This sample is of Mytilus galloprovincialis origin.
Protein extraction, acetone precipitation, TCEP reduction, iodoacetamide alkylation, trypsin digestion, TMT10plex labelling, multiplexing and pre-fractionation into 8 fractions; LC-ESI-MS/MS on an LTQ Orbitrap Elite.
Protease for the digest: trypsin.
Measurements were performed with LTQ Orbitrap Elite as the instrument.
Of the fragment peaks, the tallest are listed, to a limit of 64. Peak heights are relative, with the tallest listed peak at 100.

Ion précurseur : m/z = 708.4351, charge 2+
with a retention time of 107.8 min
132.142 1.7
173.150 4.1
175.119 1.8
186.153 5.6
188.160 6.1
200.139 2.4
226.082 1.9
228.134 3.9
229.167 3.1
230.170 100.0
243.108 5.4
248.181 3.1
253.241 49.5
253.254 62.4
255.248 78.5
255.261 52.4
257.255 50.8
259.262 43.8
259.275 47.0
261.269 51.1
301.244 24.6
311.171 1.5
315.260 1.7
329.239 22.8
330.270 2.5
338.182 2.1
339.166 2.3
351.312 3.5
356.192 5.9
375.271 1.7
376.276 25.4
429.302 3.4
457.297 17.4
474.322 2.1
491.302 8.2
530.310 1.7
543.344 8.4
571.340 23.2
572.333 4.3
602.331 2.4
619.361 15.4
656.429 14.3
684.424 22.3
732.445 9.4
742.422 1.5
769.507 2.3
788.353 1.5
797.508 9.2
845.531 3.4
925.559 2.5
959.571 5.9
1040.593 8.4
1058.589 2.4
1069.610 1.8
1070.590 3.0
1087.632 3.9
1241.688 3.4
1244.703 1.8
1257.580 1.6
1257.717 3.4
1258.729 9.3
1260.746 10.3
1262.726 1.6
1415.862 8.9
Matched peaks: 376.276 = y1+, 491.302 = y2+, 619.361 = y3+, 732.445 = y4+, 845.531 = y5+, 959.571 = y6+, 1087.632 = y7+, 329.239 = b1+, 457.297 = b2+, 571.340 = b3+, 684.424 = b4+, 797.508 = b5+, 925.559 = b6+, 1040.593 = b7+, 602.331 = y3-NH3+, 301.244 = a1+, 429.302 = a2+, 543.344 = a3+, 656.429 = a4+, 1415.862 = precursor+, 356.192 = internal QNL, 230.170 = tag ion
Best match: [TMT6plex]-VQNLIQN[Deamidated]K[TMT6plex] (0.99)
Modified residues: a TMT 6/10/11-plex tag on the N-terminus, deamidation on N7 and a TMT 6/10/11-plex tag on K8
Calculated mass: 1414.8550 Da
Precursor error: +0.5 ppm
Matched intensity: 39%
Bond coverage: 7 of 7
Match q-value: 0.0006